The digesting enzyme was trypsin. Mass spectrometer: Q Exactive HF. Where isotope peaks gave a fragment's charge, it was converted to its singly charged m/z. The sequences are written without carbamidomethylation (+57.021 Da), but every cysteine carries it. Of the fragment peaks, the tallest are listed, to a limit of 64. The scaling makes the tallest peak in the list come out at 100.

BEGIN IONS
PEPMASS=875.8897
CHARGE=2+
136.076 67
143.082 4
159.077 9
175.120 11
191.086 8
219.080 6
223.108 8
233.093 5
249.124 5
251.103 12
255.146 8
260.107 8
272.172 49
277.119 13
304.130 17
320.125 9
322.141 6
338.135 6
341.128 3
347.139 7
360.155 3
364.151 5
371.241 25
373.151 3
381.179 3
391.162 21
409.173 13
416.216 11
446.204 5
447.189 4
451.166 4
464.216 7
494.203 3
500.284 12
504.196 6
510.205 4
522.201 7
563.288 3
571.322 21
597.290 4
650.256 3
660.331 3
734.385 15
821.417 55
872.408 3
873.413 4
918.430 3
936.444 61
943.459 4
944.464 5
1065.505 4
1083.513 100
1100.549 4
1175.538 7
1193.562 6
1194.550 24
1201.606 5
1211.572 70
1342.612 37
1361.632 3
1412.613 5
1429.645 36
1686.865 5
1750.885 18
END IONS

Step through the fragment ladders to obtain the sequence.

The precursor ion at m/z 875.8897 carries charge 2+, so its neutral mass is 1749.765 Da.

y series, read from the C-terminus, beginning at water plus a proton (19.018):
y1 175.120: +156.102 = R
y2 272.172: +97.052 = P
y3 371.241: +99.069 = V
y4 500.284: +129.043 = E
y5 571.322: +71.038 = A
y6 734.385: +163.063 = Y
y7 821.417: +87.032 = S
y8 936.444: +115.027 = D
y9 1083.513: +147.069 = F
y10 1211.572: +128.059 = Q
y11 1342.612: +131.040 = M
y12 1429.645: +87.033 = S
Step from the final y ion to the whole peptide (MH+): 321.13 = a gap of unknown composition

b series, reading in from the N-terminus, initial value a proton (1.007):
b2 159.077: +158.070 = maybe A + S, or G + T; order not shown
b3 322.141: +163.064 = Y
b4 409.173: +87.032 = S

These steps get as far as [gap 158.070]YSMQFDSYAEVPR, leaving the gaps open.

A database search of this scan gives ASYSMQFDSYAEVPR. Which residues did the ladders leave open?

AS weighs 158.069, for the gap of 158.070.
The peptide's calculated mass is 1749.767 Da.

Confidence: confident
Labelled peaks: {"136.08": "immonium Y", "159.08": "b2", "175.12": "y1", "191.09": "int(SM-CO)", "219.08": "int(SM)", "223.11": "int(SY-CO)", "233.09": "int(SY-H2O)", "251.10": "int(SY)", "255.15": "y2-NH3", "260.11": "int(MQ)", "272.17": "y2", "304.13": "b3-H2O", "320.13": "int(SYS-H2O)", "322.14": "b3", "338.14": "int(SYS)", "347.14": "int(SMQ)", "364.15": "int(YAE)", "371.24": "y3", "381.18": "a4", "391.16": "b4-H2O", "409.17": "b4", "500.28": "y4", "510.21": "int(YSMQ)", "522.20": "b5-H2O", "571.32": "y5", "597.29": "y10-H2O++", "650.26": "b6-H2O", "734.39": "y6", "821.42": "y7", "918.43": "y8-H2O", "936.44": "y8", "1065.51": "y9-H2O", "1083.51": "y9", "1193.56": "y10-H2O", "1194.55": "y10-NH3", "1211.57": "y10", "1342.61": "y11", "1412.61": "y12-NH3", "1429.65": "y12"}